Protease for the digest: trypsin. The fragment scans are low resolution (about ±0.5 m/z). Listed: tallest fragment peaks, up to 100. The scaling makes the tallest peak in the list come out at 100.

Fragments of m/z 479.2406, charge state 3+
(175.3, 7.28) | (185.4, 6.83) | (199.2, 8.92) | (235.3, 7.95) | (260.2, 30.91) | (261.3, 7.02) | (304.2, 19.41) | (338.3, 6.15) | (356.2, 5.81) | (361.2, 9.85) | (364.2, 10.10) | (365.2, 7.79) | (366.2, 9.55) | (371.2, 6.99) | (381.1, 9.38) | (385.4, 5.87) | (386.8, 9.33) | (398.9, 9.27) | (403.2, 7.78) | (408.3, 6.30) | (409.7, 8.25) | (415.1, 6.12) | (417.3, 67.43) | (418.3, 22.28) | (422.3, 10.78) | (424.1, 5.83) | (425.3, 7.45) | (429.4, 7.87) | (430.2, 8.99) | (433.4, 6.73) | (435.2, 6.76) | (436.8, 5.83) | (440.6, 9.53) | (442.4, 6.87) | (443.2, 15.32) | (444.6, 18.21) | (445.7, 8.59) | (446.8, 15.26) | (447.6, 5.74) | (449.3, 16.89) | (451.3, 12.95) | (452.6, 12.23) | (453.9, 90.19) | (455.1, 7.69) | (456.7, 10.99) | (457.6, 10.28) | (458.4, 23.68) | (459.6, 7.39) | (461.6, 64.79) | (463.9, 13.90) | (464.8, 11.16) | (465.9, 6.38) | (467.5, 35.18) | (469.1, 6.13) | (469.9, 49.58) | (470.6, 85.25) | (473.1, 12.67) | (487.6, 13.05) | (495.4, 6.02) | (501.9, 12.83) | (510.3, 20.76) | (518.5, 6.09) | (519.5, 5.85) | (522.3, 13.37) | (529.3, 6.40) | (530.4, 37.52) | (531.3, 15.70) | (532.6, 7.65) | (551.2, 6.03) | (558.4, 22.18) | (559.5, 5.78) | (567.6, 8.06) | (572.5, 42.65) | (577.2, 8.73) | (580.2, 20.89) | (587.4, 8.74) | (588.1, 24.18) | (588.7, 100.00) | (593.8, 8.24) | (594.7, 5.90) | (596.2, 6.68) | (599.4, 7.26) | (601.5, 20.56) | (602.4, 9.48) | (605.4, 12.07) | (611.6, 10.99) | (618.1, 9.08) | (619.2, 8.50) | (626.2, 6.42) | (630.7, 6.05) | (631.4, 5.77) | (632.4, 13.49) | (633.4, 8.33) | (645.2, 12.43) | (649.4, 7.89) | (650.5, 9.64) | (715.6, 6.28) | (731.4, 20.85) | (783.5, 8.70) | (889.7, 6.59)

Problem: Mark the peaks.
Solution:
b8(2+)	453.9
y3	417.3
y4	530.4
b9(2+)	510.3
y5 or y10(2+)	601.5
y2	304.2
y4+i	531.3
y8(2+)	451.3
b6(2+)	361.2
b2	235.3
y1	175.3
y6	715.6
b11(2+)	631.4

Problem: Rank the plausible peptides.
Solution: HPHYADNALLER - high

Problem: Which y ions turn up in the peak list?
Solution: y1, y2, y3, y4, y6 and y8.

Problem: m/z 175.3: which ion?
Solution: The signal at m/z 175.3 corresponds to y1, namely the last residue (R), charge 1+.

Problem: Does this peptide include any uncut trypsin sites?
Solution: None.